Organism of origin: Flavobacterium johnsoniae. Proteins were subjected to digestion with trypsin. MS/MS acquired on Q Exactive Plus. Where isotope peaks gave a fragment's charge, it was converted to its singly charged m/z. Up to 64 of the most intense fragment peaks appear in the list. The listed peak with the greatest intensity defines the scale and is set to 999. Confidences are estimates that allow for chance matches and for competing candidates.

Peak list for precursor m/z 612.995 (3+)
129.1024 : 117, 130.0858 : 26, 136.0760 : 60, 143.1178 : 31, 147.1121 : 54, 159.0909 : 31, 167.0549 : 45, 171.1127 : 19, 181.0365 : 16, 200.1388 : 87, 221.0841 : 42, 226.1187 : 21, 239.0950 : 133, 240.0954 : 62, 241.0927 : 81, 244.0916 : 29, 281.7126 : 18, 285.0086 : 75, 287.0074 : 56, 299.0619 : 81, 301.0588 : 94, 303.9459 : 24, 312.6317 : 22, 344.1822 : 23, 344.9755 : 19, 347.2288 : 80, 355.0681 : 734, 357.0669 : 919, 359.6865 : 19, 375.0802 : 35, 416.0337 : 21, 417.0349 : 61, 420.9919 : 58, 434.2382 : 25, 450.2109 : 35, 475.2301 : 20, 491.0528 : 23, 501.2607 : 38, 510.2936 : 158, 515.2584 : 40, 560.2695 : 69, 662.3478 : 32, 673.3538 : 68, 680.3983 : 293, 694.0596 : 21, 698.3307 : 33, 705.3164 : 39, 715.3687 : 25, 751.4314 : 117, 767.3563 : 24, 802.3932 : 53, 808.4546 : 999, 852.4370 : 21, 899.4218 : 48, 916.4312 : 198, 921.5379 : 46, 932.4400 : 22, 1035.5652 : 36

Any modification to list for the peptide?
Modifications to report: none.

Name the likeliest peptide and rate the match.
SNKTEIENIGAGIYSLK [0.99]

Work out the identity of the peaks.
129.1024 y1-H2O | 130.0858 y1-NH3 | 136.0760 immonium Y | 143.1178 internal IG-CO | 147.1121 y1 | 171.1127 internal IG | 244.0916 internal EN | 344.1822 internal TEI | 347.2288 y3 | 450.2109 b8-NH3++ | 510.2936 y4 | 515.2584 b9++ | 560.2695 b5 | 673.3538 b6 | 680.3983 y6 | 751.4314 y7 | 802.3932 b7 | 808.4546 y8 | 899.4218 b8-NH3 | 916.4312 b8 | 921.5379 y9 | 1035.5652 y10